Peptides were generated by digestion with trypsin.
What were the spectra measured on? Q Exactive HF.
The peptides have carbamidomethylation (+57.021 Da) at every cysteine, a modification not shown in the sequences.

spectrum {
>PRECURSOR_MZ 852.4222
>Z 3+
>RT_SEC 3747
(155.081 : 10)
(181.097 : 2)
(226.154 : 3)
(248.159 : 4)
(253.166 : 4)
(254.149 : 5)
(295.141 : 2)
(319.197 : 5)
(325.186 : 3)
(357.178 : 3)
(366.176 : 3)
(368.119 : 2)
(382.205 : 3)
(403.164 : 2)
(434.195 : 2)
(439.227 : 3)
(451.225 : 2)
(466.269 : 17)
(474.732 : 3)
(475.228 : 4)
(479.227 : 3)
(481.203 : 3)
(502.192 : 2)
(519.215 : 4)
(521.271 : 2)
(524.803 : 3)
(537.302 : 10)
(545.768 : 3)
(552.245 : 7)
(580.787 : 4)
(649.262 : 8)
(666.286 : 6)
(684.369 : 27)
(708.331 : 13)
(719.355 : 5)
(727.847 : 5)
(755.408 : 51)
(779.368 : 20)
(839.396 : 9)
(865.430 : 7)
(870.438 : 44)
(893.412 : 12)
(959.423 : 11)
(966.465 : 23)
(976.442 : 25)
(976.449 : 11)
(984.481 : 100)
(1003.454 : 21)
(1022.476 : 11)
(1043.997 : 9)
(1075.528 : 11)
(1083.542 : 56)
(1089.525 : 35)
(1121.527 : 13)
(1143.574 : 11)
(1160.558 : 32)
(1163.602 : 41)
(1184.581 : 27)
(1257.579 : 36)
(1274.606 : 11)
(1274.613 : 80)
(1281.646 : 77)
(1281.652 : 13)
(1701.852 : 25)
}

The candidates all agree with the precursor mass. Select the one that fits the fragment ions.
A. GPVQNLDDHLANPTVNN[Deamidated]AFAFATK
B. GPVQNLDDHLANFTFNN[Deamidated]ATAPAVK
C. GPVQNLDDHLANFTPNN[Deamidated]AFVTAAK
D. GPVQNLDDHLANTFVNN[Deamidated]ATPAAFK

GPVQNLDDHLANPTVNN[Deamidated]AFAFATK, candidate A. Matched b and y ions stand at 20 for A, 10 for B, 10 for C and 10 for D.

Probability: 0.98
Peaks accounted for: 155.081 b2; 226.154 a3; 248.159 y2; 254.149 b3; 319.197 y3; 325.186 internal-PVQ; 366.176 internal-DHL; 368.119 internal-DDH; 382.205 b4; 439.227 internal-PVQN; 466.269 y4; 479.227 b5-NH3; 481.203 internal-LDDH; 537.302 y5; 580.787 b11^2+; 684.369 y6; 727.847 b14-H2O^2+; 755.408 y7; 839.396 b8; 870.438 y8; 959.423 b9-NH3; 966.465 y9-H2O; 976.449 b9; 984.481 y9; 1083.542 y10; 1089.525 b10; 1160.558 b11; 1184.581 y11; 1257.579 b12-NH3; 1274.613 b12; 1281.646 y12